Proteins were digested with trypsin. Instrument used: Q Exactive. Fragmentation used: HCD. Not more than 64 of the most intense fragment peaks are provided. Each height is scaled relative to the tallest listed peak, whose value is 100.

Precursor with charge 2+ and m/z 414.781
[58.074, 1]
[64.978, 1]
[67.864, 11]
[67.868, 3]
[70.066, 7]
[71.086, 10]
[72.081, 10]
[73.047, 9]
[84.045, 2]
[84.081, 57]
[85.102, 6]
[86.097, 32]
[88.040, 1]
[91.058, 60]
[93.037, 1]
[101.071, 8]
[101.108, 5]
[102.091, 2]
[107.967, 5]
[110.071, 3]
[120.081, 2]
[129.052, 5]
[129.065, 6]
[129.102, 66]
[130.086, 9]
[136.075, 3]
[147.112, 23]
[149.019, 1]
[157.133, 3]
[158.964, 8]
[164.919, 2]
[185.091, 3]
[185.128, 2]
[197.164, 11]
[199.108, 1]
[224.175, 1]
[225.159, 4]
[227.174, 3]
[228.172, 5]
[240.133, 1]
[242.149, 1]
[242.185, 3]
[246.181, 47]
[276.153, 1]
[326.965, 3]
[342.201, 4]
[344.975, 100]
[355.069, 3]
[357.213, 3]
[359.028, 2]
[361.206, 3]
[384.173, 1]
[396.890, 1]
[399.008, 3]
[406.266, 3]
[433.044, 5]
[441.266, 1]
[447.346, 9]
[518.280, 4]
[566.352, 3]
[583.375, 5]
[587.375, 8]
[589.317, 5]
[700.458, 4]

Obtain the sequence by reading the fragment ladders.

The precursor sits at m/z 414.781 with charge 2+, so the neutral mass is 827.547 Da.

y ions, from the C-terminus, starting at water plus a proton (19.018):
y1 147.112: +128.094 = K
y2 246.181: +99.069 = V
y3 361.206: +115.025 = D
y5 587.375: +226.169 = perhaps L/I + L/I
y6 700.458: +113.083 = L/I
From the last y ion to the whole peptide (MH+): 128.10 = K

In the b series, reading runs from the N-terminus and begins at a proton (1.007):
b2 242.185: +241.178 = possibly K + L/I
b(n) 583.375: +341.190 = a stretch that the mass alone does not identify
What is left from the last b ion to MH+ less water: 227.17 = possibly K + V

From these steps alone: KL[gap 226.169]DVK. Leu and Ile weigh the same, so both are written L.

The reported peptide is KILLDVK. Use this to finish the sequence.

LL weighs 226.168, for the gap of 226.169.
The peptide's calculated mass is 827.548 Da.

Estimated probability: 95%
Explained peaks: 147.11 (y1), 246.18 (y2), 361.21 (y3), 587.38 (y5), 700.46 (y6), 242.19 (b2), 583.38 (b5), 129.10 (y1-H2O), 130.09 (y1-NH3), 228.17 (y2-H2O), 224.18 (b2-H2O), 225.16 (b2-NH3), 566.35 (b5-NH3), 101.11 (a1), 406.27 (p-NH3++), 342.20 (int. LLD), 441.27 (int. LLDV), 72.08 (Imm-V), 84.08 (Imm-K-NH3), 86.10 (Imm-L/I), 88.04 (Imm-D)